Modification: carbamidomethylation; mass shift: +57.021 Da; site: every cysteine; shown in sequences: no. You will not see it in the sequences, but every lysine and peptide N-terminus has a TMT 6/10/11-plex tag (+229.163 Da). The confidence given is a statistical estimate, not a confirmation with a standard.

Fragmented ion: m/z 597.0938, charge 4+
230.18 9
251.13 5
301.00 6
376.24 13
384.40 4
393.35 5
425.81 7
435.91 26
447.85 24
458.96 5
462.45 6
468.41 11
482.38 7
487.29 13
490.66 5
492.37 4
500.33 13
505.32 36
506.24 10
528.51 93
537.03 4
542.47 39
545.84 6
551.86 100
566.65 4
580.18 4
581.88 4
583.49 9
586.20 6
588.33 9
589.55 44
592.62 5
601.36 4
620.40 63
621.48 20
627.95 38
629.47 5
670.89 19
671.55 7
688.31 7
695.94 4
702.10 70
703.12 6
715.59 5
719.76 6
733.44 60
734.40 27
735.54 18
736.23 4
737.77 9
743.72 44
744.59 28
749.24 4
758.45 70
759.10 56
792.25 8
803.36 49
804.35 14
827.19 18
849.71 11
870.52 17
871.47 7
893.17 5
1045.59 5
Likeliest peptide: AAQTSDLEKIHLDEK - 99%
Chemical formula: C96[13C]12H180N23[15N]3O33
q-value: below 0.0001
Protein: Transaldolase (Taldo1, Q9EQS0)
Protein's organism: Rattus norvegicus
Order not fixed by the main ion series: A1-Q3
Assigned peaks:
b11 3+: 551.86
y9 3+: 528.51
b9 2+: 702.10
b10 2+: 758.45
y3: 620.40
y4: 733.44
b6: 803.36
b12 3+: 589.55
b13 3+: 627.95
y2: 505.32
y4 13C: 734.40
y5 2+: 435.91
y7 3+: 447.85
y3 13C: 621.48
y7 2+ or b14 3+: 670.89
b11 2+: 827.19
y5: 870.52
b6 13C: 804.35
y1: 376.24
b3: 500.33
y2-H2O: 487.29
y10 2+: 849.71
y2 13C: 506.24
b5: 688.31
b3-H2O: 482.38
y5 13C: 871.47
y11 2+: 893.17
b8: 1045.59
b7 2+: 458.96
y6 2+: 492.37
b4: 601.36

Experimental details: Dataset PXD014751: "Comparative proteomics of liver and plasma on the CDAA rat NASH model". The sample was obtained from Rattus norvegicus. Digestion protease: trypsin. Recorded with CID fragmentation (instrument: Orbitrap Fusion Lumos). The fragment scans are low resolution (about ±0.5 m/z).